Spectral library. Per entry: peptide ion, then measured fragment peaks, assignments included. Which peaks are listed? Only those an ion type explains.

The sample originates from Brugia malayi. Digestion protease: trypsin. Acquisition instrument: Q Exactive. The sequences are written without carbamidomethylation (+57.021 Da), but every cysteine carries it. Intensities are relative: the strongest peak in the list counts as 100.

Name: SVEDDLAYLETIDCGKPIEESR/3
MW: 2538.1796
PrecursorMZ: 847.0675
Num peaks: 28
102.055 11 E immonium
136.076 30 Y immonium
159.113 100 a2
175.119 7 y1
186.124 7 int(GK)
187.107 36 b2
201.123 9 int(VE-CO)
207.112 7 int(AY-CO)
229.117 8 int(VE)
235.107 9 int(AY)
243.134 7 int(LE)
262.151 14 y2
316.150 7 b3
342.092 12 int(EDD-H2O)
344.144 6 int(VED)
360.103 15 int(EDD)
730.373 26 y6
767.361 10 y13++
823.903 13 y14++
905.435 18 y15++
915.487 8 y8
940.954 20 y16++
1075.519 14 y9
1112.527 15 y19++
1177.042 22 y20++
1190.542 16 y10
1303.619 6 y11
1533.702 8 y13
Assignment confidence: 99%

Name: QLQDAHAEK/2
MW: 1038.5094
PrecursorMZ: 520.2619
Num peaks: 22
101.071 33 a1
110.071 68 H immonium
129.102 17 y1-H2O
130.086 21 y1-NH3
147.113 30 y1
181.108 11 int(AH-CO)
209.103 15 int(AH)
214.154 28 a2
224.139 18 b2-H2O
242.150 13 b2
258.144 14 y2-H2O
324.129 14 int(DAH)
347.191 17 y3
390.685 11 y7-H2O++
467.224 14 b4-H2O
511.256 100 p-H2O++
511.750 100 p-NH3++
538.260 17 b5-H2O
555.286 14 y5
670.312 17 y6
781.344 14 y7-NH3
798.370 18 y7
Assignment confidence: 99%

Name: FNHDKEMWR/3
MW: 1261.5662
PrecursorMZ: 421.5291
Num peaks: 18
110.071 97 H immonium
120.080 100 F immonium
159.091 12 W immonium
175.118 16 y1
245.091 4 b2-NH3
252.108 12 int(NH)
253.092 8 int(HD)
344.170 5 y2-NH3
361.196 15 y2
415.524 4 p-H2O+++
415.853 11 p-NH3+++
492.237 17 y3
501.232 18 y7++
549.741 5 y8-NH3++
558.252 10 y8++
621.278 10 y4
749.372 8 y5
864.399 9 y6
Assignment confidence: 99%

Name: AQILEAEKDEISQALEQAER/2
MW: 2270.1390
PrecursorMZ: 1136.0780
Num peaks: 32
101.071 10 Q immonium
175.119 25 y1
183.076 23 b2-NH3
200.103 100 b2
201.087 5 int(EA)
215.139 6 int(LE-CO)
227.175 12 int(IL)
243.134 10 int(LE)
287.135 11 y2-NH3
313.186 28 b3
314.172 6 int(LEA)
356.219 6 int(ILE)
375.200 7 y3
503.256 19 y4
632.298 10 y5
745.385 6 y6
816.419 12 y7
944.475 12 y8
998.514 7 b9
1031.512 22 y9
1127.070 8 p-H2O++
1127.564 14 b10
1144.595 16 y10
1273.636 15 y11
1388.661 23 y12
1516.756 14 y13
1645.793 7 y14
1646.792 9 y14 M+1
1716.838 19 y15
1845.874 8 y16
1846.868 11 y16 M+1
1958.961 9 y17
Assignment confidence: 99%

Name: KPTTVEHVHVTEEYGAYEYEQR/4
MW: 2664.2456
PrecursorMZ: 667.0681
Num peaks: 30
101.071 5 Q immonium
102.055 12 E immonium
110.071 21 H immonium
136.075 100 Y immonium
158.092 4 y1-NH3
175.118 12 y1
209.139 4 int(HV-CO)
226.154 5 b2
237.134 5 int(HV)
265.117 10 int(EY-CO)
293.112 10 int(EY)
303.176 13 y2
432.218 7 y3
444.197 6 y6++
515.277 6 b9++
569.946 4 b15+++
570.282 4 b15+++ M+1
595.281 33 y4
679.854 4 b12++
706.312 5 y5-H2O
724.324 24 y5
744.375 14 b13++
825.906 5 b14++
854.417 20 b15++
880.926 3 b16-H2O++
887.386 15 y6
889.936 21 b16++
892.483 3 b8
971.462 4 b17++
1015.446 5 y8
Assignment confidence: 99%